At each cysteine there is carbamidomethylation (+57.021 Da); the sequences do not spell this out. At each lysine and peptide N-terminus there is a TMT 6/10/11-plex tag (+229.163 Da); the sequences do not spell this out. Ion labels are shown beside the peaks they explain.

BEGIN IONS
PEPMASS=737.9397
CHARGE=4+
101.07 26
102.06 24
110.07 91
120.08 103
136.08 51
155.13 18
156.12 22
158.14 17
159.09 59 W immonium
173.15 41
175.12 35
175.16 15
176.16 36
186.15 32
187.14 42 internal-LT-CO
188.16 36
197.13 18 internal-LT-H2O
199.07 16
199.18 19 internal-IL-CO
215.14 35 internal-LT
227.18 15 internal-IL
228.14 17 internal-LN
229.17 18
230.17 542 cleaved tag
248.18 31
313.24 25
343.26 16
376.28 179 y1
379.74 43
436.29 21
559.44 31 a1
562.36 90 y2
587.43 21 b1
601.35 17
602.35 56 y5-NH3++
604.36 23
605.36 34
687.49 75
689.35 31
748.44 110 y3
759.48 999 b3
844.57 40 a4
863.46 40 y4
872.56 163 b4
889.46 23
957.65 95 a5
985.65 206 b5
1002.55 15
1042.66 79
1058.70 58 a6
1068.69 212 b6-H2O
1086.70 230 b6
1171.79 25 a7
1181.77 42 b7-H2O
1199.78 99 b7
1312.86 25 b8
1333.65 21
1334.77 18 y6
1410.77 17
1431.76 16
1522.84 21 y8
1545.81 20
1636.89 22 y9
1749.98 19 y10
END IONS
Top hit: KGDILTLLNSTNKDWWK
Confidence: very strong
Other candidates: -
Mods: only the fixed ones
Monoisotopic mass: 2947.7307 Da
Bond coverage: 13 of 16
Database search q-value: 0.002
Measured neutral mass: 2947.730 Da
Order not shown by the fragments: G2-D3, S10-T11, N12-K13

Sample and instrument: The sample material stems from Homo sapiens. Experimental condition: strain: iPSC line with NKX2-1 GFP and SFTPC tdTomato reporters; material: iPSC-derived alveolar epithelial type 2 cells; genotype: doxycycline-inducible KRAS G12D in AAVS1; extract: whole proteome; tmt mix: doxycycline vs vehicle. Protease: trypsin. The data come from Q Exactive HF-X. Processing: isotope clusters collapsed and converted to charge 1; other peaks left as measured.